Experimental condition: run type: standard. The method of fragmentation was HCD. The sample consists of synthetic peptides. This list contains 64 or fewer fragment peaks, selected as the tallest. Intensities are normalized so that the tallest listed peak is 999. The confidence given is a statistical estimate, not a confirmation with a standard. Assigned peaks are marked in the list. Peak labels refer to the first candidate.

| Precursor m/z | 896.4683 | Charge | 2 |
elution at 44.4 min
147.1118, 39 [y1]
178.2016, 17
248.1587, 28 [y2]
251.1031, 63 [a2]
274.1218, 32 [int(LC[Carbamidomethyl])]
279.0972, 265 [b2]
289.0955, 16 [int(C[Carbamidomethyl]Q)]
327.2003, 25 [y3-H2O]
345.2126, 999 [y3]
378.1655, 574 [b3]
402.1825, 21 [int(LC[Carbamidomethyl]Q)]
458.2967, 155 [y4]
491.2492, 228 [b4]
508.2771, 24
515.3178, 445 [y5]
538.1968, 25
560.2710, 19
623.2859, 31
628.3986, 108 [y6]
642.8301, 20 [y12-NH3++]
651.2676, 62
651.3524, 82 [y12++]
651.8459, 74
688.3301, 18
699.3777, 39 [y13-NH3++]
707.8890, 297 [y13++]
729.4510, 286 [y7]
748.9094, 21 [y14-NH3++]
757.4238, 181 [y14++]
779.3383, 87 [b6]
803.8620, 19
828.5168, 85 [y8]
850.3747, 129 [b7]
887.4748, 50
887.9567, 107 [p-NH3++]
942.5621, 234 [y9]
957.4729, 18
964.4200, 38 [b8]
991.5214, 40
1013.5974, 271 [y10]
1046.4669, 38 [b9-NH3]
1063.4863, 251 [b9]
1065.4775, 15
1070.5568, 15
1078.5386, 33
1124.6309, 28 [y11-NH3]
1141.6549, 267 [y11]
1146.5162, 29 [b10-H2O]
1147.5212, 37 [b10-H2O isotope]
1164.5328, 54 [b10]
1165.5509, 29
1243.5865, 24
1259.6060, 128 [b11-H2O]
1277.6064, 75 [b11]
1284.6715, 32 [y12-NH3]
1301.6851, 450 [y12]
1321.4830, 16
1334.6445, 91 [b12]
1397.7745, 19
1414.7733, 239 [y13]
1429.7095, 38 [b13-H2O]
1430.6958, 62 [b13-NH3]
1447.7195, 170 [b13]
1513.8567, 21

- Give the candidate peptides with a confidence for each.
  DYVLC[Carbamidomethyl]QANVTIGLPTK, 0.99

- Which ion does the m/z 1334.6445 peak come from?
  The ion b12 gives the peak at m/z 1334.6445; it corresponds to the first 12 residues (DYVLCQANVTIG), charge 1+.

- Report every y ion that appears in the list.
  y1, y2, y3, y4, y5, y6, y7, y8, y9, y10, y11, y12, y13 and y14.

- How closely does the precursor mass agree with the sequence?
  Against the calculated m/z of 896.4691, the error is -0.9 ppm.

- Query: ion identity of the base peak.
  Identity of m/z 345.2126: y3 - the last 3 residues (PTK), charge 1+.